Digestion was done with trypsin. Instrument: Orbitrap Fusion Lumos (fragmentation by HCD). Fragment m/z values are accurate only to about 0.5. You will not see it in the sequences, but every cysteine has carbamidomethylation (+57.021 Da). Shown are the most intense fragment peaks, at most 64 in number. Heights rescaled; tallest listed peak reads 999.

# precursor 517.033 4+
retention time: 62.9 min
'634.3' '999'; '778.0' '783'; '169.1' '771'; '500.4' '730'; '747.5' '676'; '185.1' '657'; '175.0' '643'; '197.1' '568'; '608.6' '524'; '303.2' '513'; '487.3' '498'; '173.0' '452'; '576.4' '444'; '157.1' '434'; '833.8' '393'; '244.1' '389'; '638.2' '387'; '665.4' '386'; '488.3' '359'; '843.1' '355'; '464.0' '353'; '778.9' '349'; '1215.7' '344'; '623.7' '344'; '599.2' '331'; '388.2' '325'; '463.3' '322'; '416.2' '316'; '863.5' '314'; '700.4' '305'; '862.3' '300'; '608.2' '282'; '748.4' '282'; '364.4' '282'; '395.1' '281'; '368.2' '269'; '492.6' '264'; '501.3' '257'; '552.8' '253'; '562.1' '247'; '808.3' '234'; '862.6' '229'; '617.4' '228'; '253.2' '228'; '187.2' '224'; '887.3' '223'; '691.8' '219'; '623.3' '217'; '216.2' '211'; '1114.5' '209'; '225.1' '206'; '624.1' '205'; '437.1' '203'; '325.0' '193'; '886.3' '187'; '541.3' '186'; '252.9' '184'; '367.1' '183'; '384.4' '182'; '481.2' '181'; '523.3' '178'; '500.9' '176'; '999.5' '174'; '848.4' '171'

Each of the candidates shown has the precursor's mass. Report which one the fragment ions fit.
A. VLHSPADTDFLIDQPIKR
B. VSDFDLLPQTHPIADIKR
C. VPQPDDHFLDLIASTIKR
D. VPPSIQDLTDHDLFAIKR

It is D, VPPSIQDLTDHDLFAIKR. b and y ions that find a matching peak: 8 for A, 8 for B, 8 for C and 18 for D.

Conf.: high
Peak labels: 175.0 -> y1 | 303.2 -> y2 | 416.2 -> y3 | 487.3 -> y4 | 244.1 -> y4^2 | 634.3 -> y5 | 747.5 -> y6 | 999.5 -> y8 | 500.4 -> y8^2 | 1114.5 -> y9 | 1215.7 -> y10 | 608.6 -> y10^2 | 843.1 -> y14^2 | 886.3 -> y15^2 | 623.7 -> y16^3 | 197.1 -> b2 | 157.1 -> y1-18 | 617.4 -> y5-17 | 169.1 -> a2 | 748.4 -> y6+i